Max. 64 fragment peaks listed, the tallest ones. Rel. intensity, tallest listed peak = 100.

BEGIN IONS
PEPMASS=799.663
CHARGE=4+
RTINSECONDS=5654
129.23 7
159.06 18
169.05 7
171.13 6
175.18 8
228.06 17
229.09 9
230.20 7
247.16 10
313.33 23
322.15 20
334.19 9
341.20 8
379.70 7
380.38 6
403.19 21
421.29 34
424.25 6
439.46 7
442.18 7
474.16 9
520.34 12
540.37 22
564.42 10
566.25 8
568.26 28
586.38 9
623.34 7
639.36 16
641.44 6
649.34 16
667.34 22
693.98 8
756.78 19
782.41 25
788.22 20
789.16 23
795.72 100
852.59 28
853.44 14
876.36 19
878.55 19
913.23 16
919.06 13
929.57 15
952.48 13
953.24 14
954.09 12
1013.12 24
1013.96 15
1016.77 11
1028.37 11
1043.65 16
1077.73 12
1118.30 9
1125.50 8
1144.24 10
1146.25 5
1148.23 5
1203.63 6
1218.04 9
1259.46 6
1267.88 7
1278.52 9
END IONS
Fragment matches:
m/z 175.18: y1 +R
m/z 322.15: y2 +F
m/z 564.42: y4 +LE
m/z 782.41: y6 +AF
m/z 929.57: y7 +F
m/z 1043.65: y8 +N
m/z 586.38: y9++ +K
m/z 1144.24: y19++
m/z 1278.52: y22++ +PGN
m/z 852.59: y22+++
m/z 876.36: y23+++ +A
m/z 919.06: y24+++ +Q
m/z 1028.37: y28+++
m/z 171.13: b2 +LG
m/z 228.06: b3 +G
m/z 341.20: b4 +L
m/z 442.18: b5 +T
m/z 641.44: b7 +QA
m/z 1013.12: b20++
m/z 424.25: b5-H2O
m/z 623.34: b7-H2O
m/z 313.33: a4
Peptide call: LGGLTQAPGNPVLAVQINQDKNFAFLEFR and a calcium ion in place of two protons (+37.947 Da), position not fixed by the fragments, probability 90%
Source protein: Splicing factor U2AF 65 kDa subunit (U2af2, P26369)
Position in protein: 175-203
Organism: Mus musculus

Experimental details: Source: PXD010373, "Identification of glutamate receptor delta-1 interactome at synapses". The biological source of the sample is Mus musculus. The sample: strain: Swiss; material: brain synaptic membrane fraction; time: postnatal day 15; extract: immunoprecipitation, on-bead tryptic digest. The proteins had been digested by trypsin. Spectra from Orbitrap Fusion Lumos, fragmentation method HCD. Fragments were measured at unit resolution, so match them within 0.5 m/z.